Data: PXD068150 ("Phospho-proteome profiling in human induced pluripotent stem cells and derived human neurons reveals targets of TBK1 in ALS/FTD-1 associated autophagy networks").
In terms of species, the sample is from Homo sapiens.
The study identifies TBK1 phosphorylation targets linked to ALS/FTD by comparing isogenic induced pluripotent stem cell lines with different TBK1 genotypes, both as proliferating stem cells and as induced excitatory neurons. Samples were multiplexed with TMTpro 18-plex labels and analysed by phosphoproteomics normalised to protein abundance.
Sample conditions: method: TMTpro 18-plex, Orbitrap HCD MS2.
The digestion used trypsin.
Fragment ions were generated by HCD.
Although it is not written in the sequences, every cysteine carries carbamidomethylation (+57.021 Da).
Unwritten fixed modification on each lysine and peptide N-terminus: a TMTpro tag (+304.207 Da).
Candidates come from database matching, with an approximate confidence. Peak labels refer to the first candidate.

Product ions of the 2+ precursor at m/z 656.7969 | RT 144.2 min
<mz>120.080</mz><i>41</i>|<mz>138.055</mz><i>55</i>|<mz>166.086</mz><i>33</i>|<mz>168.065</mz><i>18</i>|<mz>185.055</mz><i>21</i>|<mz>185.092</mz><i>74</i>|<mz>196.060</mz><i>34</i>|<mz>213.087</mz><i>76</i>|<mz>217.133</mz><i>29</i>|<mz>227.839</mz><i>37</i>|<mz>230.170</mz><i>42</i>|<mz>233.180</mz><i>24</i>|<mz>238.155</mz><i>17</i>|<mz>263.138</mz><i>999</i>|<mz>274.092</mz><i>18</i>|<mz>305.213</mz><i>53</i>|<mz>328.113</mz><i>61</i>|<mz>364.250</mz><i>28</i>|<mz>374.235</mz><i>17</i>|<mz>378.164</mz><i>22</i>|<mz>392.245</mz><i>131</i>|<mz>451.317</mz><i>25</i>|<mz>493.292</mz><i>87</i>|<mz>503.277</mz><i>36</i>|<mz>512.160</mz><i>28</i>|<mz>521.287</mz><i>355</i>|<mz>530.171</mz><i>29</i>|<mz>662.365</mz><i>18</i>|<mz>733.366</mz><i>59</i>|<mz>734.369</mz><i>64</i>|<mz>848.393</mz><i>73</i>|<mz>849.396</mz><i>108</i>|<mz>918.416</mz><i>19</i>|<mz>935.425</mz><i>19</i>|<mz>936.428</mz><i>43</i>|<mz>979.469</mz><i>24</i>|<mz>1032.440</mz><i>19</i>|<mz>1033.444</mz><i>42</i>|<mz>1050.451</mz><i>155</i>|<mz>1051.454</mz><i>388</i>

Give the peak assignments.
120.080	imm F
166.086	y1
185.092	int PD-CO
213.087	int PD
263.138	y2
305.213	whole tag
328.113	int PDD
364.250	a1
378.164	y3
392.245	b1
493.292	a2
503.277	b2-H2O
521.287	b2
530.171	int PDDSD
733.366	b4
848.393	b5
935.425	b6
1032.440	b7-H2O
1050.451	b7

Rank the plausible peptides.
SEPDDSDPF (very high)

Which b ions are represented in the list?
b1, b2, b4, b5, b6 and b7.

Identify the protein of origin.
Nucleosome assembly protein 1-like 1 (NAP1L1, P55209), residues 237 to 245.

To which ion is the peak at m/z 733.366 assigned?
m/z 733.366 represents b4, namely the first 4 residues (SEPD), charge 1+.